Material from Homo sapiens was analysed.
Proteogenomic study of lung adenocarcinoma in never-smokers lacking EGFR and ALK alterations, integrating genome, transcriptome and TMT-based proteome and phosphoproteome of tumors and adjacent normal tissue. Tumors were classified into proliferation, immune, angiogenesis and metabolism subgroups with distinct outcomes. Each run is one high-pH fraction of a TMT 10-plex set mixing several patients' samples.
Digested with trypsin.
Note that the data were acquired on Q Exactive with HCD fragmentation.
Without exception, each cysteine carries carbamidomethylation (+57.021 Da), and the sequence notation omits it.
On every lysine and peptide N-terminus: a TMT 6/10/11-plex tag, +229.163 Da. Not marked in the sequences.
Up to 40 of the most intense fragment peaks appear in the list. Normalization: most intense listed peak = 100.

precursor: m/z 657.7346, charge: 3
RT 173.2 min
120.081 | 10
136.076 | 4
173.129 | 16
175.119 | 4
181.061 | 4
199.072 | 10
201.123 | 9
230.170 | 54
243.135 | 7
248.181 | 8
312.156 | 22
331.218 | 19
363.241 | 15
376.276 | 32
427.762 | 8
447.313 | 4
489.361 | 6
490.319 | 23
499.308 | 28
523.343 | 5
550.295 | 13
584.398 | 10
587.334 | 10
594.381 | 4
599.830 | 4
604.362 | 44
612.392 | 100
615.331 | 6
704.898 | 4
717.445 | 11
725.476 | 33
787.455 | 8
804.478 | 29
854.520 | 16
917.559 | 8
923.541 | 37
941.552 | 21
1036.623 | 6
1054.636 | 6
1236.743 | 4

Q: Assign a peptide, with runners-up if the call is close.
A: TPAILESLISINNK
Confidence in the match: very high, 99%
Close rivals: none found

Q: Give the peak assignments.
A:
b4 612.39
intact tag 230.17
y3 604.36
b7-H2O 923.54
b5 725.48
y1 376.28
y5 804.48
b3 499.31
y2 490.32
b7 941.55
b1 331.22
b6 854.52
int(SL-CO) 173.13
y4 717.45
a4 584.40
y3-NH3 587.33
int(SL) 201.12
y5-NH3 787.46
y6 917.56
int(LE) 243.14
b8-H2O 1036.62
b8 1054.64
b10-H2O 1236.74
b4-H2O 594.38

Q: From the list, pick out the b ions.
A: b1, b3, b4, b5, b6, b7 and b8.

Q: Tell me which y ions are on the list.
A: y1, y2, y3, y4, y5 and y6.

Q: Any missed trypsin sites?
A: There are none.

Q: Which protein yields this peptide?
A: Serine/threonine-protein kinase mTOR (MTOR, P42345), residues 1409 to 1422.